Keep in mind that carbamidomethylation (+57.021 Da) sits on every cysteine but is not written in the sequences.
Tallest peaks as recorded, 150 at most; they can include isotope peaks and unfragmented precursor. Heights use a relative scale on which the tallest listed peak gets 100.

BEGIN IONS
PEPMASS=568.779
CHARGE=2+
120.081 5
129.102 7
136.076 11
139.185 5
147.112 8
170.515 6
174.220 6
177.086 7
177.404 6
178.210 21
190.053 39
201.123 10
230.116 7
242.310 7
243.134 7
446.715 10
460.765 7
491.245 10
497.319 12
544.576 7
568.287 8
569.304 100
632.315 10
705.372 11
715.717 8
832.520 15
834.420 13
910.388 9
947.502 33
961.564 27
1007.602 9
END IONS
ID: [+42.0106]-M[+15.9949]IEITDTQK, probability 99%
Elemental formula: C47H81N11O19S | Calculated monoisotopic mass: 1135.5431 Da | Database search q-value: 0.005 | Observed mass: 1135.543 Da | Order not shown by the fragments: I4-T5, D6-Q8
Explained peaks: 147.112 [y(1)]; 491.245 [y(4)]; 705.372 [y(6)]; 834.420 [y(7)]; 947.502 [y(8)]; 190.053 [b(1)]; 129.102 [y(1)-H2O]

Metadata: Species listed for the study: Spodoptera frugiperda and Trichoplusia ni. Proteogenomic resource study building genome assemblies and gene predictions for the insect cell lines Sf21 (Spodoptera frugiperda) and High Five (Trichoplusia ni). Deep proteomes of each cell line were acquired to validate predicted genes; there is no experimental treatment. Experimental condition: strain: High Five; material: cells; extract: tryptic peptides, high pH reversed-phase prefractionated; method: MaxQuant Andromeda peak list, HCD FTMS. Enzyme used for proteolysis: trypsin. These are deconvoluted peaks, so an ion of higher charge, the precursor included, can appear at its 1+ m/z.